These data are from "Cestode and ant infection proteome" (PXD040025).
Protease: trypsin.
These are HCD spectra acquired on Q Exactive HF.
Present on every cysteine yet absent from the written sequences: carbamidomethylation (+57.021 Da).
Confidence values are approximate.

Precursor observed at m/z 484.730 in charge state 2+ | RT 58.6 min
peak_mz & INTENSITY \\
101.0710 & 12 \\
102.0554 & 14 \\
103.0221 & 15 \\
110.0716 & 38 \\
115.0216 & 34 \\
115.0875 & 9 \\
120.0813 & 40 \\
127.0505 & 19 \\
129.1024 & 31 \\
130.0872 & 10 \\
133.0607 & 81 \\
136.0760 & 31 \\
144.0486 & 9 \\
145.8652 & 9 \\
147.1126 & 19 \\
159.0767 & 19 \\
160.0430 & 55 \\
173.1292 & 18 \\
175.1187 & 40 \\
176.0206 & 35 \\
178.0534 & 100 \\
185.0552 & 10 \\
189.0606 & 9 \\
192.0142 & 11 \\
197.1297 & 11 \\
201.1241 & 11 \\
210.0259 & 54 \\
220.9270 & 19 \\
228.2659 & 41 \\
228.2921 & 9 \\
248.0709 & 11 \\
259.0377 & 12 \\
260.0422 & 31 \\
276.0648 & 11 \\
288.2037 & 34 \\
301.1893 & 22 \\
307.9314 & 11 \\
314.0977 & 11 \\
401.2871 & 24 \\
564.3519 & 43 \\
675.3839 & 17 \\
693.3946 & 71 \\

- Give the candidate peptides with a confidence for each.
  DCEYLLR [99%]

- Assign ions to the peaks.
  693.3946 (y5), 564.3519 (y4), 175.1187 (y1), 288.2037 (y2), 136.0760 (immonium Y), 401.2871 (y3), 675.3839 (y5-H2O), 102.0554 (immonium E), 248.0709 (a2), 276.0648 (b2)

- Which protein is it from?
  Fatty acid synthase (LOC112452377, A0A6J1PFW0, Temnothorax curvispinosus), residues 994 to 1000; it is shared, with other genes numbering 2.

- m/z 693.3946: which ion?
  For m/z 693.3946, the assignment is y5: the last 5 residues (EYLLR), charge 1+.